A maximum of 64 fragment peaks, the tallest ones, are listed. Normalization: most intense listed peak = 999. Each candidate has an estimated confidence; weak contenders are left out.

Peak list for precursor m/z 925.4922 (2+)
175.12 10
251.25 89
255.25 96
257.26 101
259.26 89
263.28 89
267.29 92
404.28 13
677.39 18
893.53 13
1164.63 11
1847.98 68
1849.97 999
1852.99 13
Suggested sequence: [TMTpro]-VLC[Carbamidomethyl]PINYPESPTR
Match confidence: good, 90%
Modifications: a TMTpro tag on the N-terminus and carbamidomethylation on C3 | Elemental formula: C76[13C]7H133N19[15N]2O24S | Calculated mass: 1848.9729 Da | Matched intensity: 61% | Backbone bonds with an ion: 3 of 12 | Neutral mass: 1848.970 Da
Peak identities: b1 (404.28), b3 (677.39), b7 (1164.63), p (1849.97)

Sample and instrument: Sample species: Cricetulus griseus. The sample: run type: fraction series; strain: CHO-K1 GS; material: cells; extract: tryptic peptides, high pH reversed-phase fraction; fraction: fraction 3. Digested with trypsin. Mass spectrometer: timsTOF Pro.